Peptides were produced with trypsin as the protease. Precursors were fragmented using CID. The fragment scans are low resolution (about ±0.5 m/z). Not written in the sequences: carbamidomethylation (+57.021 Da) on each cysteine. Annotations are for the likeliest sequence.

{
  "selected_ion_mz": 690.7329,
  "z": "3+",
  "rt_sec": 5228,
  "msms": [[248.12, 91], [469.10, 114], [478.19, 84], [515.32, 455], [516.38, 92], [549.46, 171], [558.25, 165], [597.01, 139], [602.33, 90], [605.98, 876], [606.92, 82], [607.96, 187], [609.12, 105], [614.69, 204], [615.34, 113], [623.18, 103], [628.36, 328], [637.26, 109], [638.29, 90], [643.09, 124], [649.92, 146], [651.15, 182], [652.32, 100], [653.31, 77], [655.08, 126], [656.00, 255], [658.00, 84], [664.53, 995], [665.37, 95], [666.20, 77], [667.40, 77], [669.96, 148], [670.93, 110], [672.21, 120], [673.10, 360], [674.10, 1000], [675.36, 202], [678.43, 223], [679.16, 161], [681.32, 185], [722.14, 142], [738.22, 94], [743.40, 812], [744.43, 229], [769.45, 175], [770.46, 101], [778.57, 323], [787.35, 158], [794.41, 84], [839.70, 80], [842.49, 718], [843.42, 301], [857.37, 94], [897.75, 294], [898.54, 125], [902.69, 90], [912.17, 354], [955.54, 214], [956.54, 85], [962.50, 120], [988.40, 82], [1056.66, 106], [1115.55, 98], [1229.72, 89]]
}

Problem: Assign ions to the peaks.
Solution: 248.12 [y2 +TK]; 515.32 [y5 +PGI]; 628.36 [y6 +L]; 743.40 [y7 +D]; 842.49 [y8 +V]; 955.54 [y9 +L]; 478.19 [y9^2]; 1056.66 [y10 +T]; 897.75 [y17^2]; 787.35 [b7]; 1115.55 [b10 +NIT]; 615.34 [b11^2 +L]; 664.53 [b12^2 +V]; 722.14 [b13^2 +D]; 778.57 [b14^2 +L]; 912.17 [b17^2 +PGI]; 962.50 [b18^2 +T]; 549.46 [b10-H2O^2]; 605.98 [b11-H2O^2]; 558.25 [b10^2 or b5-NH3]; 769.45 [b14-H2O^2 or b7-H2O]; 516.38 [y5 M+1]; 744.43 [y7 M+1]; 843.42 [y8 M+1]; 956.54 [y9 M+1]

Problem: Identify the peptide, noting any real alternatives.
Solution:
#1 IYSPNVLNITLVDLPGITK (0.99)

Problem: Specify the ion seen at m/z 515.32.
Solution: The peak at m/z 515.32 is assigned to y5, which represents the last 5 residues (PGITK), charge 1+.

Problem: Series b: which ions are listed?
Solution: b7, b10, b11, b12, b13, b14, b17 and b18.

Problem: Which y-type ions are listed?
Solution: y2, y5, y6, y7, y8, y9, y10 and y17.